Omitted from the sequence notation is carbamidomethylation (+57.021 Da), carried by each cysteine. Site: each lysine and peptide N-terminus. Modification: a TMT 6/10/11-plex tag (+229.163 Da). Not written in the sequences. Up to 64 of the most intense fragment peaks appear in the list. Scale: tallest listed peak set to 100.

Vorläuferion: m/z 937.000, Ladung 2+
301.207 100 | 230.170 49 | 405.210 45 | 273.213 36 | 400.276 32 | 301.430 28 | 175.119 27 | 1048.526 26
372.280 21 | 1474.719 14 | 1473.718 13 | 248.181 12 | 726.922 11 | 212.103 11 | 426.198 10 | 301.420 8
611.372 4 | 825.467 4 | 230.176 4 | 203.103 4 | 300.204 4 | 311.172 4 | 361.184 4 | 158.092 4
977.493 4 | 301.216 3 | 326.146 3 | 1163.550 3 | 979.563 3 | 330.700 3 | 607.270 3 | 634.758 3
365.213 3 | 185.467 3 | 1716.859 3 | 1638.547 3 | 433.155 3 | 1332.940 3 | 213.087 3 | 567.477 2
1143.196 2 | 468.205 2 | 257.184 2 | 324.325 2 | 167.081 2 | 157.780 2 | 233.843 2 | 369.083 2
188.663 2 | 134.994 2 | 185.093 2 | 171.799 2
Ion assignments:
- 158.092: y(1)-17
- 175.119: y(1)
- 212.103: int PN
- 230.170: cleaved tag
- 273.213: a(1)
- 301.207: b(1)
- 311.172: int VPN
- 372.280: a(2)
- 400.276: b(2)
- 405.210: y(3)
- 426.198: int PNVD
- 433.155: int SDTE
- 607.270: y(5)
- 611.372: b(4)
- 825.467: b(6)
- 977.493: y(9)
- 1048.526: y(10)
- 1163.550: y(11)
- 1473.718: y(14)
- 1474.719: y(14) 13C
Putative IDs:
  AVPNVDAGSIISDTER	near certain
From protein: Neurobeachin (Nbea, Q9EPN1) | Protein positions: 1241-1256 | Protein's organism: Mus musculus | Neutral mass: 1871.985 Da

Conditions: This sample is of Mus musculus origin. Recorded for this sample: run type: fraction series; material: hippocampus; time: 12 months of age; extract: RIPA-insoluble fraction (8 M urea, 2% SDS); tmt mix: wild type and N40K transgenic; fraction: 35. Enzymatic digestion was performed using trypsin. The fragmentation method was HCD, and the measurements were made on Q Exactive HF.